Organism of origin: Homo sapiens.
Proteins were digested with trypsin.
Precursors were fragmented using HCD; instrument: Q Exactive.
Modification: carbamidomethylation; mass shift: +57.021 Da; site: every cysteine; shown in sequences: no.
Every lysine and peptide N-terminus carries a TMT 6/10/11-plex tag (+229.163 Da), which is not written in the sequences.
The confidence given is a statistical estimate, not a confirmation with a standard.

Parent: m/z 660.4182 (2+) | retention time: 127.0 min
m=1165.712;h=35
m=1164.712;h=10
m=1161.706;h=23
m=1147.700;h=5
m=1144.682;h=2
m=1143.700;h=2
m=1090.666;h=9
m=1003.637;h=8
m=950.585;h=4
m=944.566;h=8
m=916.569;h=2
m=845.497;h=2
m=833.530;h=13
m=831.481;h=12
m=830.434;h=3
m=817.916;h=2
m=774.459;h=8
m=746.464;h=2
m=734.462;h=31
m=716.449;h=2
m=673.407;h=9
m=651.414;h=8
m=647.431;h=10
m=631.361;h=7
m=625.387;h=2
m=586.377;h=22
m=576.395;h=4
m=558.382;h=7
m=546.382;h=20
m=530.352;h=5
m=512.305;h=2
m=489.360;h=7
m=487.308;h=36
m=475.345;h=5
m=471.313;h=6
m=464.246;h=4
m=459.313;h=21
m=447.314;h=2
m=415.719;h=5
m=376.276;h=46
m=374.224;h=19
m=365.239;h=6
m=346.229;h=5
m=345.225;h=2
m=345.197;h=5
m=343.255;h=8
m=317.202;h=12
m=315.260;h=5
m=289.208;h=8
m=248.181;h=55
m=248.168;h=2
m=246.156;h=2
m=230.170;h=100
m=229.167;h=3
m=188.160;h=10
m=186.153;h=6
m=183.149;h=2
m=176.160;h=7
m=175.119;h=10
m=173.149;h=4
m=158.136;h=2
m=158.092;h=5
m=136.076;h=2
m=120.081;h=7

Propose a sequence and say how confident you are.
SGLVSTGLK - very strong, 99%

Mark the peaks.
230.170 [tag ion] | 289.208 [a1] | 317.202 [b1] | 346.229 [a2] | 374.224 [b2] | 376.276 [y1] | 459.313 [a3] | 487.308 [b3] | 489.360 [y2] | 546.382 [y3] | 558.382 [a4] | 586.377 [b4] | 647.431 [y4] | 651.414 [p-H2O 2+] | 673.407 [b5] | 716.449 [y5-H2O] | 734.462 [y5] | 746.464 [a6] | 774.459 [b6] | 831.481 [b7] | 833.530 [y6] | 916.569 [a8] | 944.566 [b8] | 1003.637 [y8]